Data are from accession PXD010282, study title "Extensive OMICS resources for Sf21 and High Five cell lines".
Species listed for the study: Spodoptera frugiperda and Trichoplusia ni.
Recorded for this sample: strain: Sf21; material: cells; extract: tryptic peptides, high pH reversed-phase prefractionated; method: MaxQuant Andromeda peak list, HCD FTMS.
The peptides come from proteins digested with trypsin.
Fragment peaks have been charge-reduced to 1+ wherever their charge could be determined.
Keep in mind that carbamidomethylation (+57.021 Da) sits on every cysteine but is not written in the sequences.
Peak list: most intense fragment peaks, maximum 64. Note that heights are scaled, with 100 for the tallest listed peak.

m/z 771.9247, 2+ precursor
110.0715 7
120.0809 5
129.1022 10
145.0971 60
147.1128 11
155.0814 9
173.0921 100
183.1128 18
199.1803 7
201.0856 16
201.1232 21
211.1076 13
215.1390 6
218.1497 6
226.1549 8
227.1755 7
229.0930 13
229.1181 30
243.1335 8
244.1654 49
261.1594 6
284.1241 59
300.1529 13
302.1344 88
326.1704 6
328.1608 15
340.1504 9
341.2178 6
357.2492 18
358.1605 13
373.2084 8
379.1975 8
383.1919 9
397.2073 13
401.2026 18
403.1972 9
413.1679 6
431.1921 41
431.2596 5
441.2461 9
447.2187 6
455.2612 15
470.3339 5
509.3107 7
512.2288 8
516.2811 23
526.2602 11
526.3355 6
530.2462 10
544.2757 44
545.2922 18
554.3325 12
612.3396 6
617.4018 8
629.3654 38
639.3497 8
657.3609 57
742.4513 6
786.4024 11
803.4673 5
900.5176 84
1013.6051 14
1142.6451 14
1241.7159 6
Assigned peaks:
- immonium F, 120.0809
- y1-H2O, 129.1022
- a2, 145.0971
- y1, 147.1128
- b2-H2O, 155.0814
- b2, 173.0921
- internal LL-CO, 199.1803
- internal AE, 201.0856
- internal EV-CO, 201.1232
- internal EV-H2O, 211.1076
- internal EL-CO, 215.1390
- y2-H2O, 226.1549
- internal LL, 227.1755
- internal EV, 229.1181
- internal EL, 243.1335
- y2, 244.1654
- internal FL, 261.1594
- b3-H2O, 284.1241
- internal AEV, 300.1529
- b3, 302.1344
- internal EVE-H2O, 340.1504
- y3, 357.2492
- internal EVE, 358.1605
- a4, 373.2084
- b4-H2O, 383.1919
- internal ELPG, 397.2073
- b4, 401.2026
- internal PGEF, 431.1921
- y4, 470.3339
- b5, 530.2462
- internal PGEFL, 544.2757
- y5, 617.4018
- internal PGEFLL, 657.3609
- y7, 803.4673
- y8, 900.5176
- y9, 1013.6051
- y10, 1142.6451
- y11, 1241.7159
Interpretation: TAEVELPGEFLLPK (99%)
PTMs: none; Elemental formula: C72H115N15O22; Monoisotopic mass: 1541.8341 Da; Precursor error: +0.5 ppm